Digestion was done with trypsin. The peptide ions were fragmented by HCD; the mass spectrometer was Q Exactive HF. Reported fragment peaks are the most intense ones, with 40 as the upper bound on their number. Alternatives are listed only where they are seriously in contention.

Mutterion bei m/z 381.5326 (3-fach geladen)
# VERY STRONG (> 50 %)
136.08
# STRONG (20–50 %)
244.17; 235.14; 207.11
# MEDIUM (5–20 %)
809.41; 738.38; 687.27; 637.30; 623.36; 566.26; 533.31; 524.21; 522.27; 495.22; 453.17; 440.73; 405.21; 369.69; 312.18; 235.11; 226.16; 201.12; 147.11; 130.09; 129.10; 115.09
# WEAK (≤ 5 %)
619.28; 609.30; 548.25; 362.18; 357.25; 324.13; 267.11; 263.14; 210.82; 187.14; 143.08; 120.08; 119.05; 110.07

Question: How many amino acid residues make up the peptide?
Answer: It contains 10 residues.

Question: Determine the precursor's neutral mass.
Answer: The neutral mass is 1141.576 Da, from (m/z − 1.00728) × 3.

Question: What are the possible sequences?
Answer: VYAAN[+0.9840]HEIPK - 99%

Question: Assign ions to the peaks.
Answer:
y1	147.11
y2	244.17
y3	357.25
y5	623.36
y5++	312.18
y6	738.38
y6++	369.69
y7	809.41
y8++	440.73
b2	263.14
b4	405.21
y1-H2O	129.10
y1-NH3	130.09
y2-H2O	226.16
a2	235.14
AA-CO internal	115.09
AA internal	143.08
YA-CO internal	207.11
YA internal	235.11
HE internal	267.11
AN[+0.9840]H internal	324.13
AN[+0.9840]HE internal	453.17
N[+0.9840]HEI internal	495.22
imm. H	110.07
imm. Y	136.08

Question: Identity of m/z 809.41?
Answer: Ion y7 is the peak at m/z 809.41: the last 7 residues (ANHEIPK), charge 1+.